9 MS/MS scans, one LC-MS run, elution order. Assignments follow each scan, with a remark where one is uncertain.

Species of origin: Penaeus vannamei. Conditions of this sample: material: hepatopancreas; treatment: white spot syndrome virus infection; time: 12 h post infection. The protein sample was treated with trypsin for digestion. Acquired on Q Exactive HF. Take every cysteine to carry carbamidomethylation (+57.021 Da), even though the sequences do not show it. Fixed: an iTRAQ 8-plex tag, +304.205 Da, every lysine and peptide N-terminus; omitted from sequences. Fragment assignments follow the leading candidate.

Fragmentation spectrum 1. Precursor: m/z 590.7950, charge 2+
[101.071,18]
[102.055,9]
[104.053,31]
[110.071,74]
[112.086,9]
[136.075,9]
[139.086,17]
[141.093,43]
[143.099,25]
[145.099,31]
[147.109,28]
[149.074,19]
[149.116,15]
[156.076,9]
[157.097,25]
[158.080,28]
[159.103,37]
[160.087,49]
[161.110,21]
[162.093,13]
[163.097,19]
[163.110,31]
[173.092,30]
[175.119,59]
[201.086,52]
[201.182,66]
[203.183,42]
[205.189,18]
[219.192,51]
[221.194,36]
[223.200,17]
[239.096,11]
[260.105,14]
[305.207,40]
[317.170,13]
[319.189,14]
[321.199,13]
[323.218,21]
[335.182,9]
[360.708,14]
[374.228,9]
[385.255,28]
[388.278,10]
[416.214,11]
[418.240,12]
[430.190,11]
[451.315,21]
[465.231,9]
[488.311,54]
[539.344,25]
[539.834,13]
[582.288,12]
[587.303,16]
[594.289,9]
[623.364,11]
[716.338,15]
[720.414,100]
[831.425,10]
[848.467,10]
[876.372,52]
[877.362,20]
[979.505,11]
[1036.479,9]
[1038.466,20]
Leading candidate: none found

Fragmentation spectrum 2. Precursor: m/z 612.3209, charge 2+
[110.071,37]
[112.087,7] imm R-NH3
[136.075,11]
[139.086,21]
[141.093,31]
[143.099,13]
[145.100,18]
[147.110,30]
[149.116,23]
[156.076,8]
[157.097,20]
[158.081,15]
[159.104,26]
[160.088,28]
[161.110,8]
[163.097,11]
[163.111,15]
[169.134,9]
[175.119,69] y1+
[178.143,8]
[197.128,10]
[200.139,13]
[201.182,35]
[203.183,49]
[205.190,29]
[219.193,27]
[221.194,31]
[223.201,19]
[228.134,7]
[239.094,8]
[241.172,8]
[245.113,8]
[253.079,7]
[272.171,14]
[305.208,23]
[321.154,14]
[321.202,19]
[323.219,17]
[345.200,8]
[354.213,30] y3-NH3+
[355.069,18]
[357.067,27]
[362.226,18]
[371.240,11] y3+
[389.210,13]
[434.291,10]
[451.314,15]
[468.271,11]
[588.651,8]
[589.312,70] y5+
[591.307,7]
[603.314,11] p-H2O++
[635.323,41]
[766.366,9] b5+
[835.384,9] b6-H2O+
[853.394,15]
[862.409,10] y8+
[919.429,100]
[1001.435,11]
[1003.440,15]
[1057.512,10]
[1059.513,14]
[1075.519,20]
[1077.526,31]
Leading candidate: GGTDMSPVR (confident, 99%)

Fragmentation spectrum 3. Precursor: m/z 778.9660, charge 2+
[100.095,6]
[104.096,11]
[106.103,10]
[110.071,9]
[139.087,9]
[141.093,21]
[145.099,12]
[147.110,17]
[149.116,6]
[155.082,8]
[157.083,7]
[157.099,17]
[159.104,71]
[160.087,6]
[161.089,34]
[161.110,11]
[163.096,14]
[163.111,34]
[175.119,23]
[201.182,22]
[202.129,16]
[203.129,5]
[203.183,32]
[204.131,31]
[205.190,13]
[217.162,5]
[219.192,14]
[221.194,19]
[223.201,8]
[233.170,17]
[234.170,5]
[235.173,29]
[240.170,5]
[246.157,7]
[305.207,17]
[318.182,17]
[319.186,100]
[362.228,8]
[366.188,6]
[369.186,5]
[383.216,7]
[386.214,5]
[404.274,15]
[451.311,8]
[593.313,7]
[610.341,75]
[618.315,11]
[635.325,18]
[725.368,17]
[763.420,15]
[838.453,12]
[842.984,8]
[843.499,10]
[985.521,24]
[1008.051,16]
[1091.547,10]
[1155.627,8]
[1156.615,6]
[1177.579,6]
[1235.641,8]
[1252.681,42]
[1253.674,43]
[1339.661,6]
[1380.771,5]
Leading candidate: unidentified

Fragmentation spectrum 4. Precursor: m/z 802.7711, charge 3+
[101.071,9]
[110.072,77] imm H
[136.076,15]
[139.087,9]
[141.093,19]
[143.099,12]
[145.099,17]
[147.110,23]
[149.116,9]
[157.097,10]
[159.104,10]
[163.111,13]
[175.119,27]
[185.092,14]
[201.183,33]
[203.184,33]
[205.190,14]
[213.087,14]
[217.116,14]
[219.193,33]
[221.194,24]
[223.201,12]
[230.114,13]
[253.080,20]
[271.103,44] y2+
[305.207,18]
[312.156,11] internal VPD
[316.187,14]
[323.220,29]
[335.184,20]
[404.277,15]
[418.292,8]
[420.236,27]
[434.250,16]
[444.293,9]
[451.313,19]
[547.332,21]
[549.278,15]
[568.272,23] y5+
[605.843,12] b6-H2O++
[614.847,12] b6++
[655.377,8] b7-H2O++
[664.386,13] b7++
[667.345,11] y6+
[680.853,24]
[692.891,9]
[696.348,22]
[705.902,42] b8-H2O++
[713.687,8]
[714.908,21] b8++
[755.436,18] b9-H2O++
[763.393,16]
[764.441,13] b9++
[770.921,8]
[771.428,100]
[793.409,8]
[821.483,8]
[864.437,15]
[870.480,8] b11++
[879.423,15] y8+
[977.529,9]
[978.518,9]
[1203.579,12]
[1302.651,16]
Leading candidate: KSTESSVTVPDVPSIHD (probable, 85%)

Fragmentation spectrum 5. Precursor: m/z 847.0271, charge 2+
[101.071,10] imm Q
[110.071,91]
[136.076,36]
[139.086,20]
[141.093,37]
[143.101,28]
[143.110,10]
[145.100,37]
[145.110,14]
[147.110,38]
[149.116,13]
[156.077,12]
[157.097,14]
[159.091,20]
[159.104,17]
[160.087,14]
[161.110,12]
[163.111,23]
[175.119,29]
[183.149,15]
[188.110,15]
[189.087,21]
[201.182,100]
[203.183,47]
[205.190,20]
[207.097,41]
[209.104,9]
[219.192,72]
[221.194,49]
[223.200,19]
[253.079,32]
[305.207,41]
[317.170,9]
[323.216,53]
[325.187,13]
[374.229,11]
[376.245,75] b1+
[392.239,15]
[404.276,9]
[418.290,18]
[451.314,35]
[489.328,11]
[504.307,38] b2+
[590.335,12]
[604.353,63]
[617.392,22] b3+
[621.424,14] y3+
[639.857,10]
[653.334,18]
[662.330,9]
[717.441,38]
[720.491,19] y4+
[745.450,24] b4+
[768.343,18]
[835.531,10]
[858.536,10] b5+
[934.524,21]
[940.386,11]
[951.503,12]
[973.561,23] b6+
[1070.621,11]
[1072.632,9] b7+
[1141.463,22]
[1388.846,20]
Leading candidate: AQLQIDVGKL (probable, 90%)

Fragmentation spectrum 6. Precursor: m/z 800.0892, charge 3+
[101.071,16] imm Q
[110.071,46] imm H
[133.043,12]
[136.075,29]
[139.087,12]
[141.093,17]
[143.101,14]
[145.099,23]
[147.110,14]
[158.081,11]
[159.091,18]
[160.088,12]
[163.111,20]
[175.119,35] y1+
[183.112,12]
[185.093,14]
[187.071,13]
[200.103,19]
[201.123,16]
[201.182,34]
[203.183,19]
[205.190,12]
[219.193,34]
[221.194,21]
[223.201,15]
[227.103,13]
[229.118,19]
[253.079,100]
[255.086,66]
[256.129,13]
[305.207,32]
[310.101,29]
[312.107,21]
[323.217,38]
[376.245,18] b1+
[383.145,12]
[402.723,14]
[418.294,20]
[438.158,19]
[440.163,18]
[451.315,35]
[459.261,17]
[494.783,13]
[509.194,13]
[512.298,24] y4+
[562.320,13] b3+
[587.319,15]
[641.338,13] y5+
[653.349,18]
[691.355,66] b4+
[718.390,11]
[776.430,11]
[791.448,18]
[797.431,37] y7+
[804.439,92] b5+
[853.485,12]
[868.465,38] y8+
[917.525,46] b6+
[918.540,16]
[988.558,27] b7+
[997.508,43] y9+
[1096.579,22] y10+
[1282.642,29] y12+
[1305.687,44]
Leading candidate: AGEELLAQGEVEAGVEHLSR (confident, 99%)

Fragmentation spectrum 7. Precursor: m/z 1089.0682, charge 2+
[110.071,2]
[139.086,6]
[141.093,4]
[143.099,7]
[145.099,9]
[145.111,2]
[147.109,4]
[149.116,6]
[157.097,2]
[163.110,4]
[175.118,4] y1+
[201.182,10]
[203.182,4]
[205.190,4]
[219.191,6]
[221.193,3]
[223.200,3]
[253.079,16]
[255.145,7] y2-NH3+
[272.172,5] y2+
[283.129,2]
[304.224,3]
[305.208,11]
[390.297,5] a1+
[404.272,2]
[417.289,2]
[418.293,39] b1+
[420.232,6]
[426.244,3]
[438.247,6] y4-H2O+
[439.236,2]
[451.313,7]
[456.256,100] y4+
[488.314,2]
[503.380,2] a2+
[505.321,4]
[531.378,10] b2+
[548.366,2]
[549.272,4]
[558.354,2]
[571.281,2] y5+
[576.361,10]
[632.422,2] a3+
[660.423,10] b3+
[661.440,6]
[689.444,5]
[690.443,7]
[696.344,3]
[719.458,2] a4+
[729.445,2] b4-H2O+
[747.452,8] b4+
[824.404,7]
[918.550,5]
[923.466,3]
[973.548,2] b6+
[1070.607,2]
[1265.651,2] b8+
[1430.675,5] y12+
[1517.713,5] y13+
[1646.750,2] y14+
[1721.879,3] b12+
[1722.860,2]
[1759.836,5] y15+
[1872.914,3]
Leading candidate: LLESPEYELVEDPSPR (confident, 99%)

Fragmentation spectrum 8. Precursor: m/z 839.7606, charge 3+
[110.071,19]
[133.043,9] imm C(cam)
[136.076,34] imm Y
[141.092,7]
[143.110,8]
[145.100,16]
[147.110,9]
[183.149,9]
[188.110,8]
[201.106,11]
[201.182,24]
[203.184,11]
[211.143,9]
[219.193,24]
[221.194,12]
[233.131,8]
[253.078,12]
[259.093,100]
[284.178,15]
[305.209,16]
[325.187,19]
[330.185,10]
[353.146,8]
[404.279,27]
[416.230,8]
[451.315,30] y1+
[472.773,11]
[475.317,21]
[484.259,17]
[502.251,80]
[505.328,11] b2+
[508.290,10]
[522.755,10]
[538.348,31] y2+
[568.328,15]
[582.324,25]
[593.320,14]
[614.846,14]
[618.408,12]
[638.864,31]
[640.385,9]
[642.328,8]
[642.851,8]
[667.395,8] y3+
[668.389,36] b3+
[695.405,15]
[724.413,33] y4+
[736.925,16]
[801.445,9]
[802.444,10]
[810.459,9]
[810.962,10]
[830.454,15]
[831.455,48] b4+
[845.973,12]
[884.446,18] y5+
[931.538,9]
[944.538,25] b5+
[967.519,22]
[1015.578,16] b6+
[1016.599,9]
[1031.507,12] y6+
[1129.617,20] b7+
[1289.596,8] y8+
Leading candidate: SLYYIANVEEFCGESK (confident, 99%)

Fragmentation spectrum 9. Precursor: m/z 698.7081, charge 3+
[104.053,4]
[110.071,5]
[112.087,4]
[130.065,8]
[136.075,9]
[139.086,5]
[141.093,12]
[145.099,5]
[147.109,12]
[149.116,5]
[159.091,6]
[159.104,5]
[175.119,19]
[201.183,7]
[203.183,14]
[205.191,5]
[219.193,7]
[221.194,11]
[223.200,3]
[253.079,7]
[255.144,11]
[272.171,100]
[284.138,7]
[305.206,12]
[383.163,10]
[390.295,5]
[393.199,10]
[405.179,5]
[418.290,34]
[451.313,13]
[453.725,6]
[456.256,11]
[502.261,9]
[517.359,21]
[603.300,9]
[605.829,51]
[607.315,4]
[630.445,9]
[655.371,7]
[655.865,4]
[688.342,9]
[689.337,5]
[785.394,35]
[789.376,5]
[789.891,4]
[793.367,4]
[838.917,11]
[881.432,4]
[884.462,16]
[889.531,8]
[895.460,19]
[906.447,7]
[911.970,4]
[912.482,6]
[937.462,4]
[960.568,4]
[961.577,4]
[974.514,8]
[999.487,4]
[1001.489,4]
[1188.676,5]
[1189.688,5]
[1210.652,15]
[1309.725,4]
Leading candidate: unknown